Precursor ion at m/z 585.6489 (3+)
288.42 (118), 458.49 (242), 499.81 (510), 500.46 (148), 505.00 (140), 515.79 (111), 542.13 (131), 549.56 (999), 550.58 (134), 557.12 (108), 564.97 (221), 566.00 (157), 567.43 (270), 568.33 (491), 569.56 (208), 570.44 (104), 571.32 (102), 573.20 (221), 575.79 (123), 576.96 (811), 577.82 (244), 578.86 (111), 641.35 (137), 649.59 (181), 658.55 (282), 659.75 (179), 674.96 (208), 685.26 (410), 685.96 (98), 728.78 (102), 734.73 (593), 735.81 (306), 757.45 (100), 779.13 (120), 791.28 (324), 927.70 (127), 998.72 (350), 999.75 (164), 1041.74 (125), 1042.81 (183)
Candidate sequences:
- VVGQDEAVEAVAEAVLR: fairly high
Chemical formula: C75H127N21O27
Precursor mass error: +2.2 ppm
Explained intensity: 47%
Bonds covered: 8 of 16
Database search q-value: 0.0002
Annotated peaks: b11 2+ at 549.56; b15 2+ at 734.73; b10 2+ at 499.81; b14 2+ at 685.26; b10 at 998.72; b16 2+ at 791.28; y6 at 658.55; y4 at 458.49; b13 2+ at 649.59; b10 M+1 at 999.75; b9 at 927.70; y15 2+ at 779.13; y2 at 288.42; y7 at 757.45

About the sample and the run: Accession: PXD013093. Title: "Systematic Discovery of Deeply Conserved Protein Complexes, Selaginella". The material is from Selaginella moellendorffii. Recorded for this sample: run type: fraction series; material: green tissue; extract: native protein extract, size exclusion chromatography; fraction: SEC fraction 06. Cleavage enzyme: trypsin. MS instrument: Orbitrap Fusion Lumos. The fragment scans are low resolution (about ±0.5 m/z).